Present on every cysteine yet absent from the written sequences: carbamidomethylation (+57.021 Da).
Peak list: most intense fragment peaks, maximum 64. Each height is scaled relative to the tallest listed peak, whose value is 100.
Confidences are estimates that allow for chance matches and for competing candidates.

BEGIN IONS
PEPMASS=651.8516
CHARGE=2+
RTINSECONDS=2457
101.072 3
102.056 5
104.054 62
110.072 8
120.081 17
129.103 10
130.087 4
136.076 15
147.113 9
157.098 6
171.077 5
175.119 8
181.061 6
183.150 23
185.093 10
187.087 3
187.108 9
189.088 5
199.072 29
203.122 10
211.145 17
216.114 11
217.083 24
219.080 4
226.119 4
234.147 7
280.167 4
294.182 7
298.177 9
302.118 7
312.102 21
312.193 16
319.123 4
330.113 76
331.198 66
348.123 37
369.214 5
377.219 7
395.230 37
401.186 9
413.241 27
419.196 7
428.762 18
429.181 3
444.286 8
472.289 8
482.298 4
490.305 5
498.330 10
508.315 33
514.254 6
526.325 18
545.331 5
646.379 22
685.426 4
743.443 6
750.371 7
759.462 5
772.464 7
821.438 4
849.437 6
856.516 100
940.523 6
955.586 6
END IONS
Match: ESMVPITTIPSK
Probability correct: 0.99
Lower-ranked matches: -
Modifications: none
Formula: C57H99N13O19S
Theoretical neutral mass: 1301.6901 Da
Precursor mass error: -1.1 ppm
Matched intensity: 68%
Backbone bonds with an ion: 10 of 11
Measured neutral mass: 1301.689 Da
Stretches of unproven order: E1-S2
Marked peaks:
* 102.056 = a1
* 104.054 = imm(M)
* 129.103 = y1-H2O
* 130.087 = y1-NH3
* 147.113 = y1
* 157.098 = int PS-CO
* 183.150 = int PI-CO
* 185.093 = int PS
* 189.088 = a2
* 199.072 = b2-H2O
* 211.145 = int PI
* 217.083 = b2
* 219.080 = int SM
* 234.147 = y2
* 280.167 = int IPS-H2O
* 294.182 = int PIT-H2O
* 298.177 = int IPS
* 312.193 = int PIT
* 330.113 = b3-H2O
* 331.198 = y3
* 348.123 = b3
* 413.241 = int PITT
* 428.762 = y8^2
* 429.181 = b4-H2O
* 444.286 = y4
* 526.325 = int PITTI
* 545.331 = y5
* 646.379 = y6
* 759.462 = y7
* 856.516 = y8
* 955.586 = y9

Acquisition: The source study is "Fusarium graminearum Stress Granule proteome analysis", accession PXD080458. Organism: Fusarium graminearum. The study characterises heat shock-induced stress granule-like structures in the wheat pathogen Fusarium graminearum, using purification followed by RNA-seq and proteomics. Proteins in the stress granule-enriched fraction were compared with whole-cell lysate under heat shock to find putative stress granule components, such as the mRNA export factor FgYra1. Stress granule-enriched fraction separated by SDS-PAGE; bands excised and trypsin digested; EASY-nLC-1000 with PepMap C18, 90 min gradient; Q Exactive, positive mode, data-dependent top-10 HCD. Protease: trypsin. Note that the instrument was Q Exactive.